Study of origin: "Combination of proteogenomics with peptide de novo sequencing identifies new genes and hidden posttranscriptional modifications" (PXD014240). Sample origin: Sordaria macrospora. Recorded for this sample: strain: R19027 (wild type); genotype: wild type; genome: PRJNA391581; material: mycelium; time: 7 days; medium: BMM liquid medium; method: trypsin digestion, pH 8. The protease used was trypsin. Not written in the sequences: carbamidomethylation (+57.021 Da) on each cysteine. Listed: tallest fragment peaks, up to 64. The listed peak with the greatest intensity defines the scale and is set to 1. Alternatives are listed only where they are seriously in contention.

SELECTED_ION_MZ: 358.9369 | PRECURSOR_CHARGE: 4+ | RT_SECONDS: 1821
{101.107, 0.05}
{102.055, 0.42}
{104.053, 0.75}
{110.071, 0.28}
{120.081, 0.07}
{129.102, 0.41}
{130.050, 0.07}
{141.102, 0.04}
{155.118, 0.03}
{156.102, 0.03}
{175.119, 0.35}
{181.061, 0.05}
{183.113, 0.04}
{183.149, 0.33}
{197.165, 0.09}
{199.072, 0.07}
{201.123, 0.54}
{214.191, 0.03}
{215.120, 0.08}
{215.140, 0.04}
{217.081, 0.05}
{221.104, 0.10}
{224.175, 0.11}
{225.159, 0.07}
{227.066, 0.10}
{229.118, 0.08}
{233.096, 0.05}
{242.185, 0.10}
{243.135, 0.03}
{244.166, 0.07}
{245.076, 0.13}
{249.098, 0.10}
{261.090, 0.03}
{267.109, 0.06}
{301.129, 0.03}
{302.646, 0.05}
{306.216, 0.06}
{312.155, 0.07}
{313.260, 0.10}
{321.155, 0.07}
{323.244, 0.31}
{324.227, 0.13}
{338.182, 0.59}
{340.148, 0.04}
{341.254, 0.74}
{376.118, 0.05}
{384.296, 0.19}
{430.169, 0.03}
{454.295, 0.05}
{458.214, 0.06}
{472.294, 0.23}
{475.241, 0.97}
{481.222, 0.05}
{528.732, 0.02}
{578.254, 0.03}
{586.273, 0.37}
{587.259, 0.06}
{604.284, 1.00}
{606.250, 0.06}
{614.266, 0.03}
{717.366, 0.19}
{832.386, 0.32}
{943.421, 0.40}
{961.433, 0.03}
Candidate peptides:
1. KLVMEDIEHYR (0.99)
PTMs: none; Bond coverage: 9 of 10; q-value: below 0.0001; Protein match: Septin-type G domain-containing protein (SMACR_06002, A0A8S8ZEW2); Location: 183-193; Residues the ladder does not order: K1-L2
Identified fragments: 101.107 a1, 102.055 imm. E, 104.053 imm. M, 110.071 imm. H, 175.119 y1, 201.123 internal-DI-CO, 214.191 a2, 215.140 internal-IE-CO, 217.081 internal-ED-CO, 224.175 b2-H2O, 225.159 b2-NH3, 227.066 internal-ED-H2O, 229.118 internal-DI, 233.096 internal-ME-CO, 242.185 b2, 243.135 internal-IE, 245.076 internal-ED, 249.098 internal-EH-H2O, 261.090 internal-ME, 267.109 internal-EH, 301.129 internal-HY, 302.646 y4++, 313.260 a3, 323.244 b3-H2O, 324.227 b3-NH3, 338.182 y2, 341.254 b3, 376.118 internal-MED, 430.169 internal-EHY, 458.214 y3-NH3, 472.294 b4, 475.241 y3, 481.222 y7++, 586.273 y4-H2O, 587.259 y4-NH3, 604.284 y4, 717.366 y5, 832.386 y6, 943.421 y7-H2O, 961.433 y7